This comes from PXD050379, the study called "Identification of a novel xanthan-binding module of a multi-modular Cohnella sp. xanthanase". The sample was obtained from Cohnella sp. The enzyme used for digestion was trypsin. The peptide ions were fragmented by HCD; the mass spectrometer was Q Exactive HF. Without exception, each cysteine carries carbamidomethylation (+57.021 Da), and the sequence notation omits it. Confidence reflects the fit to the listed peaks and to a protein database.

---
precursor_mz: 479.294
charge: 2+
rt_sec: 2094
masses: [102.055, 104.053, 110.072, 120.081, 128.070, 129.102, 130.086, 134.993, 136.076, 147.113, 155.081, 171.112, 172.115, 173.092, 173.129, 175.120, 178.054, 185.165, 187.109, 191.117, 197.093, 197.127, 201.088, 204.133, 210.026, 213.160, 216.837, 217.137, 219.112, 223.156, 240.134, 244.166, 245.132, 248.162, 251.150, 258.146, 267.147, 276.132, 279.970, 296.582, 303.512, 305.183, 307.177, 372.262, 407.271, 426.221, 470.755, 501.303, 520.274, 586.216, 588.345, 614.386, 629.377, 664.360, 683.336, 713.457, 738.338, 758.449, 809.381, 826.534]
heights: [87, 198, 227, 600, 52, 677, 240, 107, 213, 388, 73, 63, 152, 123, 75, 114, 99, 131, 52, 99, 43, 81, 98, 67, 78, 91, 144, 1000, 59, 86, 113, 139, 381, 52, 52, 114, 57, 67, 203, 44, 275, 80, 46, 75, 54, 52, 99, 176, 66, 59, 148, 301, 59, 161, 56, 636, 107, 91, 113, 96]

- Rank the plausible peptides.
  MIVIEKPK
Probability correct: 0.99

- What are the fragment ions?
  147.113	y1+ +K
244.166	y2+ +P
372.262	y3+ +K
501.303	y4+ +E
614.386	y5+ +I
713.457	y6+ +V
826.534	y7+ +I
245.132	b2+ +MI
129.102	y1-H2O+
130.086	y1-NH3+
217.137	a2+
102.055	imm E
104.053	imm M